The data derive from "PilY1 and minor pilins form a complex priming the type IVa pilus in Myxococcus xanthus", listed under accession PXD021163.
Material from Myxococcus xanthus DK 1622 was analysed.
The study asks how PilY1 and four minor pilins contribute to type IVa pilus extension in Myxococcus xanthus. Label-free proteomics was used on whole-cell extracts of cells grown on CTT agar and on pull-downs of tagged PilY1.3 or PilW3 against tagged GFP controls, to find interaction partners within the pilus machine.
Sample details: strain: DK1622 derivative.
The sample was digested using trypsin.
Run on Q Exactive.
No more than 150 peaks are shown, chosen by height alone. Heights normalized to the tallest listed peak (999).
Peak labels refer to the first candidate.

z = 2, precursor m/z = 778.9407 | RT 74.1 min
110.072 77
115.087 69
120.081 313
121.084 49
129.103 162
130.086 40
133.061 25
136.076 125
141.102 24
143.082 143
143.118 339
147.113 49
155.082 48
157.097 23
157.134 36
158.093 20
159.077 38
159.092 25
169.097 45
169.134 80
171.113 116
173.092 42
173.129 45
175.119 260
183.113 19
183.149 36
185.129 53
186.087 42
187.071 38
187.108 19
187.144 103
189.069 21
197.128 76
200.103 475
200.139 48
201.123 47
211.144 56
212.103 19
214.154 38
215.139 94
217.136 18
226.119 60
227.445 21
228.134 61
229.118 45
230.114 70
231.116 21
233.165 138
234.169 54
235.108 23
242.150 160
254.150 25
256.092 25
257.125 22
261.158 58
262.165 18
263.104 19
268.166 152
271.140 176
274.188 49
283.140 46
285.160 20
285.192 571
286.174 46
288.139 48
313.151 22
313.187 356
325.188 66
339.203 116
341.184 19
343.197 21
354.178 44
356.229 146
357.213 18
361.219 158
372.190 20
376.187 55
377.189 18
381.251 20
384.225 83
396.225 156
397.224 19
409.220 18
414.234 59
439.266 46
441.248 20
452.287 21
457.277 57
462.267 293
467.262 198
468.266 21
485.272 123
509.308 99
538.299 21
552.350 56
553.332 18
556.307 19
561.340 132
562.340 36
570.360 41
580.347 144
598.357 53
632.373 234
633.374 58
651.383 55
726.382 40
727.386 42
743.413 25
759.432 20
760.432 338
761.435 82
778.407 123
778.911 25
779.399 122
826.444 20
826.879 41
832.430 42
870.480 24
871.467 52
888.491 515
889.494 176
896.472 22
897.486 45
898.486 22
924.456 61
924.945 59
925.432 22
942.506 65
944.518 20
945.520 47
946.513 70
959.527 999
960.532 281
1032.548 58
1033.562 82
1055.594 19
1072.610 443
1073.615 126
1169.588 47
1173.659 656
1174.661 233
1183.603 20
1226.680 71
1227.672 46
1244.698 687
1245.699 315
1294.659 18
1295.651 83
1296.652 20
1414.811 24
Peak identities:
- y1, 175.119
- y2, 274.188
- y3, 361.219
- y4, 462.267
- y5, 561.340
- y6, 632.373
- y7, 760.432
- y8, 888.491
- y9, 959.527
- y10, 1072.610
- y11, 1173.659
- y12, 1244.698
- y14, 1414.811
- b2, 143.082
- b3, 200.103
- b4, 313.187
- b5, 384.225
- b6, 485.272
- b7, 598.357
- y1-NH3, 158.093
- y8-H2O, 870.480
- y8-NH3, 871.467
- y9-NH3, 942.506
- y10-NH3, 1055.594
- y12-H2O, 1226.680
- b6-H2O, 467.262
- b7-H2O, 580.347
- b8-H2O, 651.383
- a2, 115.087
- a4, 285.192
- a5, 356.229
- a6, 457.277
- a7, 570.360
- int(GI-CO), 143.118
- int(AT-H2O), 155.082
- int(IA-CO), 157.134
- int(SV-H2O), 169.097
- int(GI), 171.113
- int(AT), 173.092
- int(VT-CO), 173.129
- int(VT-H2O), 183.113
- int(IA), 185.129
- int(SV), 187.108
- int(TL-CO), 187.144
- int(TL-H2O), 197.128
- int(VT), 201.123
- int(TL), 215.139
- int(AGI), 242.150
- int(QQ), 257.125
- int(IAT-H2O), 268.166
- int(IAT), 286.174
- int(GIAT), 343.197
- int(ATLA), 357.213
- int(TLAQ), 414.234
- int(LAQQ), 441.248
- b6-H2O M+1, 468.266
- y5 M+1, 562.340
- y6 M+1, 633.374
- y7 M+1, 761.435
- y8 M+1, 889.494
- y9 M+1, 960.532
- y10 M+1, 1073.615
- y11 M+1, 1174.661
- y12 M+1, 1245.699
Likeliest peptide: AAGIATLAQQAVTSVR
Confidence in the match: high, 99%
Theoretical neutral mass: 1555.8682 Da
Precursor error: -0.9 ppm
Bonds covered: 14 of 15
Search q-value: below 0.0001
Protein: Probable nicotinate-nucleotide pyrophosphorylase [carboxylating] (nadC, Q1D3Z3)
Protein positions: 108-123
Order not shown by the fragments: none